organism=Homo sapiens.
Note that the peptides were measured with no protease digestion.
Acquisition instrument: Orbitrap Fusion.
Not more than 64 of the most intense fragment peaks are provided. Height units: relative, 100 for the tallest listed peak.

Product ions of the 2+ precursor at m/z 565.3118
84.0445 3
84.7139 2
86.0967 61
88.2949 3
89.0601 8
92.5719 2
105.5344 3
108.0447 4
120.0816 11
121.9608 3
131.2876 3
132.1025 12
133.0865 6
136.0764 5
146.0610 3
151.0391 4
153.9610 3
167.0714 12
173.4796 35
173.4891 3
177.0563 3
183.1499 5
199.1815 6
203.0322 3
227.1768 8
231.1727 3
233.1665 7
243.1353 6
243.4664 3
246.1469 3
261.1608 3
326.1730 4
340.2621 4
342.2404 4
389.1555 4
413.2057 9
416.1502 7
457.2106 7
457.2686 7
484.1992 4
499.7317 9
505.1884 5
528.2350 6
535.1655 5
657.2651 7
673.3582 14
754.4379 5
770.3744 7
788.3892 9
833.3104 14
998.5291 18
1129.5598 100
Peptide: FLDPSLDPLL [secure]
Mods: none
Formula: C54H84N10O16
Theoretical neutral mass: 1128.6067 Da
Mass error: +2.1 ppm
Explained intensity: 37%
Cleavages seen: 5 of 9
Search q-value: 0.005
Source protein: Histone-lysine N-methyltransferase 2C (KMT2C, Q8NEZ4)
Position in protein: 1403-1412
Residues the ladder does not order: F1-L2, P4-L6, P8-L9
Fragment matches: imm. L/I (86.0967), imm. F (120.0816), y1 (132.1025), y2-H2O (227.1768), a2 (233.1665), b2 (261.1608), internal-LDP (326.1730), y3 (342.2404), internal-LDPS (413.2057), y4 (457.2686), b6 (673.3582), y7 (754.4379), b7-H2O (770.3744), b7 (788.3892), b9 (998.5291)